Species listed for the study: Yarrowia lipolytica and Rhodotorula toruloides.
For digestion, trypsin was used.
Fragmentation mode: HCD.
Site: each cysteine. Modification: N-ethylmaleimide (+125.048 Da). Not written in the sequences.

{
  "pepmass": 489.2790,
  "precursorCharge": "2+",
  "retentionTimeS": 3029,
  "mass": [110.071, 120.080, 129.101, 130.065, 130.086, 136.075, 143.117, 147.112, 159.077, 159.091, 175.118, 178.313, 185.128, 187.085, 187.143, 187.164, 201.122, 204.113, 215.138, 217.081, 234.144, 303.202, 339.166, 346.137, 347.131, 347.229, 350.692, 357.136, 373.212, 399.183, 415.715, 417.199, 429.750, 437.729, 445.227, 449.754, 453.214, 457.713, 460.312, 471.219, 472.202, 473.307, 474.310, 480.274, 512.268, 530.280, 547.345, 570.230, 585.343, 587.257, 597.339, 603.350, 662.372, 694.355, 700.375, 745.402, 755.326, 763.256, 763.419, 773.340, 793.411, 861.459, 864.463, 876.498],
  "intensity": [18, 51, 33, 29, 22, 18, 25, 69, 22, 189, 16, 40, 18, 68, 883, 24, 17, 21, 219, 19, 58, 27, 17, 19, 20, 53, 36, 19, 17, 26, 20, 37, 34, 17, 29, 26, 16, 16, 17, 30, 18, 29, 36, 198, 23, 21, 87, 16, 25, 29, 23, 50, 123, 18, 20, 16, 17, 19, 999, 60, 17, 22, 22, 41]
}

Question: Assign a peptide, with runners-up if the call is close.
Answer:
* TLTDSLLSK: near certain

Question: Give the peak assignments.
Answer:
147.112 y1
234.144 y2
347.229 y3
460.312 y4
547.345 y5
662.372 y6
763.419 y7
876.498 y8
215.138 b2
129.101 y1-H2O
130.086 y1-NH3
745.402 y7-H2O
373.212 y7-H2O²⁺
429.750 y8-H2O²⁺
187.143 a2
480.274 parent-H2O²⁺
201.122 int. SL
217.081 int. TD
417.199 int. LTDS

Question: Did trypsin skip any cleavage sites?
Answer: It has none.